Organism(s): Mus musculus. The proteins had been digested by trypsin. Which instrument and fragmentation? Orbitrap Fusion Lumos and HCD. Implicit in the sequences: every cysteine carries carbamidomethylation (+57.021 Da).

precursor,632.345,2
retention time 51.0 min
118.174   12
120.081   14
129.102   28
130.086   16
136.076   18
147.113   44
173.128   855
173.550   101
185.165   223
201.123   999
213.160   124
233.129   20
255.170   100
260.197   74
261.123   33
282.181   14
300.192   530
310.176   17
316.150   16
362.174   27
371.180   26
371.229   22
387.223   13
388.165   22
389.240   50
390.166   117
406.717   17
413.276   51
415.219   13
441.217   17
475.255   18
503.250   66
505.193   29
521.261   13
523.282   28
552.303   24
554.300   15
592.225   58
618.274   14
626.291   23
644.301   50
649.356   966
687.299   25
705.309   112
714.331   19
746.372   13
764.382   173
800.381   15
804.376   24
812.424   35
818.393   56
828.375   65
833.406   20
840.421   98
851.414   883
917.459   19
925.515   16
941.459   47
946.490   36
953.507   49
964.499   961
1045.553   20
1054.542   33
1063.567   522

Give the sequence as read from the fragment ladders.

The precursor ion (m/z 632.345, charge 2+) has a neutral mass of 1262.675 Da.

The y series is read from the C-terminus and starts from water plus a proton (19.018):
y1 147.113: +128.095 = K
y2 260.197: +113.084 = L/I
y3 389.240: +129.043 = E
y4 552.303: +163.063 = Y
y5 649.356: +97.053 = P
y6 764.382: +115.026 = D
y7 851.414: +87.032 = S
y8 964.499: +113.085 = L/I
y9 1063.567: +99.068 = V
Step from the final y ion to the whole peptide (MH+): 200.12 = possibly L/I + S, or T + V

The b ions, taken from the N-terminus, build up from a proton (1.007):
b2 201.123: +200.116 = possibly L/I + S, or T + V
b3 300.192: +99.069 = V
b4 413.276: +113.084 = L/I

Partial sequence: <200.116>VLSDPYELK. Leu and Ile weigh the same, so both are written L.

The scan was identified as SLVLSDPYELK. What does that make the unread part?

- SL: calculated 200.116, observed 200.116
Peptide mass: 1262.676 Da (calculated).

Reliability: 0.99
Peak labels: 129.102: y1-H2O, 130.086: y1-NH3, 136.076: imm Y, 147.113: y1, 173.128: a2, 185.165: internal LV-CO, 201.123: b2, 213.160: internal LV, 233.129: internal PY-CO, 260.197: y2, 261.123: internal PY, 282.181: b3-H2O, 300.192: b3, 316.150: internal LSD, 371.229: y3-H2O, 389.240: y3, 390.166: internal PYE, 413.276: b4, 415.219: internal VLSD, 503.250: internal PYEL, 505.193: internal DPYE, 523.282: y9-H2O^2, 552.303: y4, 649.356: y5, 746.372: y6-H2O, 764.382: y6, 833.406: y7-H2O, 851.414: y7, 946.490: y8-H2O, 964.499: y8, 1045.553: y9-H2O, 1063.567: y9